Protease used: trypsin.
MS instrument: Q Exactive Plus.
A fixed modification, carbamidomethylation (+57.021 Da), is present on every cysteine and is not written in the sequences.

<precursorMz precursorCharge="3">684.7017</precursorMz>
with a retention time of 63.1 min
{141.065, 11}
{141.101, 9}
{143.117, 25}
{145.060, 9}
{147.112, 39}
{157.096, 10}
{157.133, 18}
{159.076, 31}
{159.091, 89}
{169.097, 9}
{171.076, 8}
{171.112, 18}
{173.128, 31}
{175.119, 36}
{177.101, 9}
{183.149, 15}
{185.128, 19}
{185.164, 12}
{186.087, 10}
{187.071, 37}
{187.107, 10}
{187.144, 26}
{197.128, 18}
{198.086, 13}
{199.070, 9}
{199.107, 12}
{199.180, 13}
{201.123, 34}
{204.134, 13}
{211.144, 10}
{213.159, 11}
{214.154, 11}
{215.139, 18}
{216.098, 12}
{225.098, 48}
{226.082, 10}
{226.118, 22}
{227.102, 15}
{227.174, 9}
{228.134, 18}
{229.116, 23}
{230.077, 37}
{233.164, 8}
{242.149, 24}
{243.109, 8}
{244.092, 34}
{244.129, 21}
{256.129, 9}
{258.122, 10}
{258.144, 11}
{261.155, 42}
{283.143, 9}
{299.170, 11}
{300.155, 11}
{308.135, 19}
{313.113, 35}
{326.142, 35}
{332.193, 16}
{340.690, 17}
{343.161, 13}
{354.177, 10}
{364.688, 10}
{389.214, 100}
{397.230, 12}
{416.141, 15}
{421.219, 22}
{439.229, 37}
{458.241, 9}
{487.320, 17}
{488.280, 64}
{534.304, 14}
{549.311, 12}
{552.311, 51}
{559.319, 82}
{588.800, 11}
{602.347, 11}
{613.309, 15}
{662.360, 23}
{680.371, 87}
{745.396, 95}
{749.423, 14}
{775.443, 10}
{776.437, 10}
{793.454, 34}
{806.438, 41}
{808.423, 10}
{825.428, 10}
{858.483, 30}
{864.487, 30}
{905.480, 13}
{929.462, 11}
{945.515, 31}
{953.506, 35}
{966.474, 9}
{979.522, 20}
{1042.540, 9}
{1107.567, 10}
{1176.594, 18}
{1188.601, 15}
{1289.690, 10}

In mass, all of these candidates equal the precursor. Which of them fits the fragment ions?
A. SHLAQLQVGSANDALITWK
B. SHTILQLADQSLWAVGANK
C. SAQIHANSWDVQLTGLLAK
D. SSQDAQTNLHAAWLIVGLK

The answer is B, SHTILQLADQSLWAVGANK.

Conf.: 99%
Peak assignments:
389.214,y4+
745.396,y7+
159.091,immonium W
680.371,b6+
559.319,y6+
488.280,y5+
552.311,b5+
225.098,b2+
261.155,y2+
147.112,y1+
439.229,b4+
187.071,internal-AD
326.142,b3+
201.123,internal-SL
244.092,internal-DQ
793.454,b7+
159.076,internal-AD-CO
945.515,y9+
173.128,internal-SL-CO
864.487,b8+
858.483,y8+
187.144,internal-TI-CO
143.117,internal-AV-CO
242.149,internal-LQ
662.360,b6-H2O+
421.219,b4-H2O+
244.129,y2-NH3+
979.522,b9+
185.128,internal-LA
308.135,b3-H2O+
215.139,internal-TI
228.134,internal-AVG
1176.594,b11-H2O+
157.133,internal-LA-CO
197.128,internal-TI-H2O
171.112,internal-AV
340.690,b6++
332.193,y3+
1188.601,y11+
534.304,b5-H2O+
199.180,internal-IL-CO
198.086,internal-QS-H2O
397.230,b7++
216.098,internal-QS
299.170,internal-AVGA
214.154,internal-LQ-CO
300.155,internal-LAD
588.800,b11-H2O++
258.122,internal-WA
776.437,b7-NH3+
186.087,internal-AN
775.443,b7-H2O+
157.096,internal-VG
1107.567,b10+
364.688,y7-NH3++
1289.690,b12-H2O+
458.241,internal-SLWA
227.174,internal-IL
243.109,internal-GAN